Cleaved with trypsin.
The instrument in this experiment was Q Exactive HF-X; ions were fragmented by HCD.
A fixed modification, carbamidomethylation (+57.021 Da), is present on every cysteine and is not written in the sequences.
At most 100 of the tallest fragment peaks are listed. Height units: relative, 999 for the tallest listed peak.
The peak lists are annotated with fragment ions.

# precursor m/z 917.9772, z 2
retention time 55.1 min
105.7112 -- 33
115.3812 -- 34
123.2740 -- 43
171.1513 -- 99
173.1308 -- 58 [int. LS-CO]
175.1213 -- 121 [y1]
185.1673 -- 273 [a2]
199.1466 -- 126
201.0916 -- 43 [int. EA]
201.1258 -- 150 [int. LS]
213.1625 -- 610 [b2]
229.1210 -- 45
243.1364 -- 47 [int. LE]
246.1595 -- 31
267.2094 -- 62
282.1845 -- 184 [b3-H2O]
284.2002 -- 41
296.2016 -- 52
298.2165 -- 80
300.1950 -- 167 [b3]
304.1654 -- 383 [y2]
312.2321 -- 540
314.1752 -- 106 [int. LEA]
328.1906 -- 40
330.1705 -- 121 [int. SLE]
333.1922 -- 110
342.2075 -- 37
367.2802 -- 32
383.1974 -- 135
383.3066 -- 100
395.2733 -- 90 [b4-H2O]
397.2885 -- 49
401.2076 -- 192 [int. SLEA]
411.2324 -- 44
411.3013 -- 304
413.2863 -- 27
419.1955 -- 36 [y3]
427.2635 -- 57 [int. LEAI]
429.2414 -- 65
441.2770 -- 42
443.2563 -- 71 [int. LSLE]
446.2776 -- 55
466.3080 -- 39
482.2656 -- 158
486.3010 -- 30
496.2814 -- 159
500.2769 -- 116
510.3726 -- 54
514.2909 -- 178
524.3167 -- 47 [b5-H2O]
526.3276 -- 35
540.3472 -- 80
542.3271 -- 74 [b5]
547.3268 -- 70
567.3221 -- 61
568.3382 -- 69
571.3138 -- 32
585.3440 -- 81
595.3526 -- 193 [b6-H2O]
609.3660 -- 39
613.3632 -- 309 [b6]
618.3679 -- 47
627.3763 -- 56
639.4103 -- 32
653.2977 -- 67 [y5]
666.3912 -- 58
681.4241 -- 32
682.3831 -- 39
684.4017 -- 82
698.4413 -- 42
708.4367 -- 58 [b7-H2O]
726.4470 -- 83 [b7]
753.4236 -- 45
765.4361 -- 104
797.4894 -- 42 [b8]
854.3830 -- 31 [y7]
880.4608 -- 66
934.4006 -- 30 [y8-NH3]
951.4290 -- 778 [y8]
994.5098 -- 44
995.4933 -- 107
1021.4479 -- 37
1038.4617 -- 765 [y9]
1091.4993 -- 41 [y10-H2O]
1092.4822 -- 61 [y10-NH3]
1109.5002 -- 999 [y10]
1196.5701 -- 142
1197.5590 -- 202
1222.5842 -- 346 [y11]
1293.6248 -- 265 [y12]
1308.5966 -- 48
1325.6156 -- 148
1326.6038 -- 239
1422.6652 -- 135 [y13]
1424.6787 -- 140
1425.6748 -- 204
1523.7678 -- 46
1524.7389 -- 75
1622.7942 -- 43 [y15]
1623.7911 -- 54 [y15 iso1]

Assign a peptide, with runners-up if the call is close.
{"VLSLEAIASPSNSFDER": "99%"}
Another precursor seems to contribute: VLVVVESDNDFATLSAR, charge 2, m/z 917.99; its peaks: y2 246.1595, b3 312.2321, y3 333.1922, b4 411.3013, y4 446.2776, b5 510.3726, y5 547.3268, y6 618.3679, y7 765.4361, y8 880.4608, y9 994.5098, y11 1196.5701, y12 1325.6156, y13 1424.6787